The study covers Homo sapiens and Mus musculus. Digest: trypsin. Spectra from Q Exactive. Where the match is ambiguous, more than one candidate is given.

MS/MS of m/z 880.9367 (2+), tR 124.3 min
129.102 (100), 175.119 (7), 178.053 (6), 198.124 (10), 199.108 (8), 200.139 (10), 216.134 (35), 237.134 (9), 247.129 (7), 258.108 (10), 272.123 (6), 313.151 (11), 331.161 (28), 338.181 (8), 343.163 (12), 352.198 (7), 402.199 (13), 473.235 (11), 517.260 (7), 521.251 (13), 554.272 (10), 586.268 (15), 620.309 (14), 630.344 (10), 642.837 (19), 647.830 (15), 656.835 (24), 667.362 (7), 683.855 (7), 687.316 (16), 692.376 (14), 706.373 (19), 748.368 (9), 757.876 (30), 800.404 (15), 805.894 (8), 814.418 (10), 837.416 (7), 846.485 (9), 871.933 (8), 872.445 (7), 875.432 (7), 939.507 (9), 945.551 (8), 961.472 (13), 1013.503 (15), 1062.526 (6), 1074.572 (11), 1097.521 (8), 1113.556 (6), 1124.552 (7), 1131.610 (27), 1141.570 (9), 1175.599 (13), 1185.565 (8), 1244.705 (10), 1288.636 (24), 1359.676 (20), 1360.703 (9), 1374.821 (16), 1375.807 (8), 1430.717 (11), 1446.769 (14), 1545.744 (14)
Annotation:
198.124	b2-H2O+
199.108	b2-NH3+
216.134	b2+
237.134	internal HV
247.129	y2+
258.108	internal DAA
313.151	b3-H2O+
331.161	b3+
338.181	internal THV
352.198	internal LTH
402.199	b4+
473.235	b5+
586.268	y5+
620.309	b6+
647.830	b12-H2O++
656.835	b12++
687.316	y6+
706.373	b13++
748.368	b7+
757.876	b14++
800.404	y7+
805.894	b15-NH3++
814.418	b15++
837.416	y15++
871.933	prec-H2O++
961.472	b9+
1013.503	y9+
1074.572	b10+
1124.552	y10-NH3+
1141.570	y10+
1175.599	b11+
1288.636	y11+
1359.676	y12+
1430.717	y13+
1545.744	y14+
Proposed sequence: SKDAAFQNVLTHVCLD, almost certain
PTMs: none
Elemental formula: C76H121N21O25S
Error: +1.4 ppm
Order taken from the database: N8-V9